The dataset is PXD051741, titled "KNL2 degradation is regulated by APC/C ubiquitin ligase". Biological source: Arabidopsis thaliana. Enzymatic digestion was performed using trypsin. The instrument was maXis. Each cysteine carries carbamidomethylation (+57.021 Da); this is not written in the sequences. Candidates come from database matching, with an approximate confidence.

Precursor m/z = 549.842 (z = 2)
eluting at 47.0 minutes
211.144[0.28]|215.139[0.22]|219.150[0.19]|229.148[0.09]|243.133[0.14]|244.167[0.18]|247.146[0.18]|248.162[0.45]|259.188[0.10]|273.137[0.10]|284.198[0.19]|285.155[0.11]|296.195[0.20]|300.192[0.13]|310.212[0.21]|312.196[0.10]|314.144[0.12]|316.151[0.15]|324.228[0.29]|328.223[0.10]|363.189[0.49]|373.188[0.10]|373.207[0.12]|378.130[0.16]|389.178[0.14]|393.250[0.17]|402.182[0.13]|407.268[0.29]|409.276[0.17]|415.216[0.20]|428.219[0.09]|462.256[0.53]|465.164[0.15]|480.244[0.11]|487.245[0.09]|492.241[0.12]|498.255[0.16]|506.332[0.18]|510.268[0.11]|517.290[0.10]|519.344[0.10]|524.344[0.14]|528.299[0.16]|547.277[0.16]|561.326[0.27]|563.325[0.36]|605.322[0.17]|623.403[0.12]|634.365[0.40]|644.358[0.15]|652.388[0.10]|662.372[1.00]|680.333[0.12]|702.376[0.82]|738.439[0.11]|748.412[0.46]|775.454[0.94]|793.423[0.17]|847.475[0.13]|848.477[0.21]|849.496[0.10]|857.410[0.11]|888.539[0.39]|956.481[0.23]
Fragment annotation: 211.144 [b_2+], 248.162 [y_2+], 300.192 [internal TVV], 310.212 [internal LIT-H2O], 316.151 [internal VDT], 324.228 [b_3+], 328.223 [internal LIT], 363.189 [y_3+], 415.216 [internal TVVD], 462.256 [y_4+], 524.344 [internal PLITV], 561.326 [y_5+], 644.358 [y_6-H2O+], 662.372 [y_6+], 775.454 [y_7+], 888.539 [y_8+]
Candidates, best first: {"LPLITVVDTK": 0.99}
Modified residues: none | Share of listed intensity explained: 41% | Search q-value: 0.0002 | Precursor neutral mass: 1097.669 Da